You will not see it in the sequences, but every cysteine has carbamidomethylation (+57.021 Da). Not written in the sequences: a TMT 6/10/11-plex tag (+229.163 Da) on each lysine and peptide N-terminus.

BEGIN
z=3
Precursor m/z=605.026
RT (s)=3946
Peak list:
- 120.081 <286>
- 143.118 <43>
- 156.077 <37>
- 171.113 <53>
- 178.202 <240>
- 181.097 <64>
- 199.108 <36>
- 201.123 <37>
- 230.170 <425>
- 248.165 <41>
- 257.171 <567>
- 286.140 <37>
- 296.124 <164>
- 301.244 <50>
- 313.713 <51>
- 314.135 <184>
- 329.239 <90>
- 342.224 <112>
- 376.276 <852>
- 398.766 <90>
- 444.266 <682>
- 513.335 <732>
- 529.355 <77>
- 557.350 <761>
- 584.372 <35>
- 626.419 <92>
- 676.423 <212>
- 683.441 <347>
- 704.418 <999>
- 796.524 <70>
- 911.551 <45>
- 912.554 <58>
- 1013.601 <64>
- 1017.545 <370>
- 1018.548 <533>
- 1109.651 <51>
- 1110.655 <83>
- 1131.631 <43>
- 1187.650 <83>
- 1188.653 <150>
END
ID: VDLFPTDIGLHK
Estimated probability: 0.99
Not ruled out: nothing close
Formula: C79[13C]8H139N17[15N]2O22 | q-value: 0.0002 | From protein: Protein-glutamine gamma-glutamyltransferase 2 (Tgm2, P21981) | Protein positions: 651-662 | Organism: Mus musculus | Observed mass: 1812.056 Da | Order not fixed by the main ion series: P5-T6
Fragment annotation: 704.418: b4 | 376.276: y1 | 557.350: b3 | 513.335: y2 | 444.266: b2 | 257.171: y2(2+) | 230.170: cleaved tag | 1017.545: b7 | 683.441: y4 | 120.081: imm. F | 676.423: a4 | 314.135: int. PTD | 296.124: int. PTD-H2O | 342.224: y4(2+) | 626.419: y3 | 329.239: b1 | 398.766: y5(2+) | 1187.650: b9 | 529.355: a3 | 796.524: y5 | 181.097: int. PT-H2O | 171.113: int. IG | 313.713: y3(2+) | 1109.651: y8 | 301.244: a1 | 911.551: y6 | 143.118: int. IG-CO | 286.140: int. DIG | 199.108: int. PT

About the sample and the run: The sample is from Mus musculus. Sample conditions: run type: fraction series; material: liver; genotype: Hlcs floxed; time: 24 h fasted; tmt mix: eGFP-injected control and iCre-injected Hlcs liver knockout; fraction: 4. The protein sample was treated with trypsin for digestion. Note that the data were acquired on Orbitrap Fusion Lumos with HCD fragmentation.